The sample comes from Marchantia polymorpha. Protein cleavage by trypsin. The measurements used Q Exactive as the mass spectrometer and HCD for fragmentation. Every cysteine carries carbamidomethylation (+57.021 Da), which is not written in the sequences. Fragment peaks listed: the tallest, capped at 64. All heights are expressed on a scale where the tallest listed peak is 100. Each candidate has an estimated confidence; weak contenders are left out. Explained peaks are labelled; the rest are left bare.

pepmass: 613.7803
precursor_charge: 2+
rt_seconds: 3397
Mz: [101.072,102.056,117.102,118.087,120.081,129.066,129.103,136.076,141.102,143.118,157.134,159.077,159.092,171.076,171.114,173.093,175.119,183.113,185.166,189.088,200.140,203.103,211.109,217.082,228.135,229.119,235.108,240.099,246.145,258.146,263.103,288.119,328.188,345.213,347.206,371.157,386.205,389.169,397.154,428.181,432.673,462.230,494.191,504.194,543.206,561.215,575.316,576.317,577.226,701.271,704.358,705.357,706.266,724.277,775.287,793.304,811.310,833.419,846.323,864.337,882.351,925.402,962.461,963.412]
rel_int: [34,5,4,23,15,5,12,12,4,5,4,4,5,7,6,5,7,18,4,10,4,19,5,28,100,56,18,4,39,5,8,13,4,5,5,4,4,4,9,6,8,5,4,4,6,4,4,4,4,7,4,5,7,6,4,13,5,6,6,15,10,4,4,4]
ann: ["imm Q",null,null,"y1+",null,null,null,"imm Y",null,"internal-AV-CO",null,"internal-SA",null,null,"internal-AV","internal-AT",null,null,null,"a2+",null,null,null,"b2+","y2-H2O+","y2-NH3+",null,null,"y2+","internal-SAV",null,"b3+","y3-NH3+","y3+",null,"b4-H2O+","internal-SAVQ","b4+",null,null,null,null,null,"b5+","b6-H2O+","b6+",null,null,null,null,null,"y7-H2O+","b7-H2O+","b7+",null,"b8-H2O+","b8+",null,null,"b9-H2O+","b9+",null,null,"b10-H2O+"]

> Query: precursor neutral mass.
Computed: 1225.546 Da. Method: (m/z − 1.00728) × 2.

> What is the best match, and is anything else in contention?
{"TDATDGYSAVQV": "99%"}

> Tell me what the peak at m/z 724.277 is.
The m/z 724.277 peak is b7+, meaning the first 7 residues (TDATDGY), charge 1+.